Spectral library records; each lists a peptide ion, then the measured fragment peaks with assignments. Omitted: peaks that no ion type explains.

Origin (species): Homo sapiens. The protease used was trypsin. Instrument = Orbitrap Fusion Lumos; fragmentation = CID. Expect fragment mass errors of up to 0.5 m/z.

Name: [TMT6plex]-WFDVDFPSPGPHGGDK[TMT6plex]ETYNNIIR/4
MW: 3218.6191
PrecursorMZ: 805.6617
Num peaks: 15
666.62 999 y16+++
678.29 101 b3
679.27 41 b3 iso1
690.58 197 y9++
695.72 96 y17+++
728.05 342 y18+++
848.50 84 y21+++
892.48 477 b5
950.42 59 y15++
999.50 568 y16++
1039.48 221 b6
1040.66 165 b6 iso1
1043.03 178 y17++
1223.55 92 b8
1224.59 80 b8 iso1
Chance of being right: 0.99